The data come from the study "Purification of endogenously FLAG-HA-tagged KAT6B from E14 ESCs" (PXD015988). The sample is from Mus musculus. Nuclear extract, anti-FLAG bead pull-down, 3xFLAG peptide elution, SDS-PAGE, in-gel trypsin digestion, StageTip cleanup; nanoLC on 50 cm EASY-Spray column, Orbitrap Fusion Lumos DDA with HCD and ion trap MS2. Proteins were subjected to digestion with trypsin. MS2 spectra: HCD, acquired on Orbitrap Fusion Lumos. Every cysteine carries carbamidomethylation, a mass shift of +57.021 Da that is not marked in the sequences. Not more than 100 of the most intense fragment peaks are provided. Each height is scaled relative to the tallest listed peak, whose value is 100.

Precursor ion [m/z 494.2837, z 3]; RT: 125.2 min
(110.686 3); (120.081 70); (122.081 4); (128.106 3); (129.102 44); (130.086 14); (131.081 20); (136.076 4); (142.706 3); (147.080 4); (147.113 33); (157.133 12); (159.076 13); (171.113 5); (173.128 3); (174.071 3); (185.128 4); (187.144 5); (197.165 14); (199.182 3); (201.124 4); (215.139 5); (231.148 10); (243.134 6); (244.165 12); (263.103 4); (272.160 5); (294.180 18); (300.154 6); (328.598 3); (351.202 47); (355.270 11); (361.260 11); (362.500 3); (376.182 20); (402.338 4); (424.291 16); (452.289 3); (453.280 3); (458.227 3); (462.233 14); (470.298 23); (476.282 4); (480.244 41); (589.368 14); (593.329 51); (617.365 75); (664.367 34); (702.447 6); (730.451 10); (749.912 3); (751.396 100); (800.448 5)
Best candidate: KIIDFLSALEGFK
Confidence: 99%
Mods: none; Elemental formula: C71H113N15O19; Theoretical neutral mass: 1479.8337 Da; Error: -3.0 ppm; Share of listed intensity explained: 82%; Bonds covered: 10 of 12; Taxon: Mus musculus
Identified fragments: 120.081 [Imm-F]; 129.102 [y1-18]; 130.086 [y1-17]; 131.081 [internal SA-28]; 147.113 [y1]; 157.133 [internal AL-28]; 159.076 [internal SA]; 173.128 [internal LS-28]; 185.128 [internal AL]; 201.124 [internal LS]; 215.139 [internal LE-28]; 243.134 [internal LE]; 263.103 [internal DF]; 272.160 [internal LSA]; 294.180 [y2]; 300.154 [internal LEG]; 351.202 [y3]; 355.270 [b3]; 452.289 [b4-18]; 462.233 [y4-18]; 470.298 [b4]; 480.244 [y4]; 589.368 [a5]; 593.329 [y5]; 617.365 [b5]; 664.367 [y6]; 730.451 [b6]; 751.396 [y7]; 800.448 [b7-17]